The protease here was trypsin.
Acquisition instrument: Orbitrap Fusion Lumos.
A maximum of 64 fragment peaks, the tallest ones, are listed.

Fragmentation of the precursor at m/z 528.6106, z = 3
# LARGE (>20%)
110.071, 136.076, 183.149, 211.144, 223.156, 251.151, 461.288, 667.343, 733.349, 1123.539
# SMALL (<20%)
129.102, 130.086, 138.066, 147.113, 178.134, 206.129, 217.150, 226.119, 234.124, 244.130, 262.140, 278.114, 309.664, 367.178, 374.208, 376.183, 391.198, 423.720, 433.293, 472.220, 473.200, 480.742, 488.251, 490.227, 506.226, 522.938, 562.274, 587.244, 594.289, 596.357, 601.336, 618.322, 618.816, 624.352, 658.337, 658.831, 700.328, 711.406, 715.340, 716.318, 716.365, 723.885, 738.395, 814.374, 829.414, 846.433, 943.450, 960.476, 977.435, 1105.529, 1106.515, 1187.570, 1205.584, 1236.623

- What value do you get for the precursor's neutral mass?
  Computed: 1582.810 Da. Method: (m/z − 1.00728) × 3.

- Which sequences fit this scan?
  HLPIYNLDKNNDK
Confidence: high

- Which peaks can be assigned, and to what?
  251.151	b2
223.156	a2
667.343	y11^2
183.149	internal LP-CO
110.071	imm H
1123.539	y9
733.349	y6
461.288	b4
136.076	imm Y
211.144	internal LP
960.476	y8
618.322	y5
562.274	y9^2
846.433	y7
490.227	y4
738.395	b6
658.831	y11-NH3^2
624.352	b5
488.251	internal PIYN
1106.515	y9-NH3
129.102	y1-H2O
147.113	y1
723.885	y12^2
618.816	y10^2
374.208	internal PIY
278.114	internal YN
943.450	y8-NH3
130.086	y1-NH3
262.140	y2
480.742	y8^2
423.720	y7^2
1236.623	y10
376.183	y3
658.337	y11-H2O^2
473.200	y4-NH3
309.664	y5^2
716.365	internal PIYNLD
472.220	y4-H2O
601.336	internal PIYNL
1105.529	y9-H2O
244.130	y2-H2O
367.178	y6^2
522.938	prec-NH3^3
716.318	y6-NH3
433.293	a4
715.340	y6-H2O
596.357	a5
829.414	y7-NH3
506.226	internal YNLD
391.198	internal IYN

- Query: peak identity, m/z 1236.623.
  The ion y10 accounts for m/z 1236.623: the last 10 residues (IYNLDKNNDK), charge 1+.

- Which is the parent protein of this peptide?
  Uncharacterized protein (CTM46_08640, A0A2D3LLM4), residues 235 to 247; it is shared, with other genes numbering 4.

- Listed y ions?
  y1, y2, y3, y4, y5, y6, y7, y8, y9, y10, y11 and y12.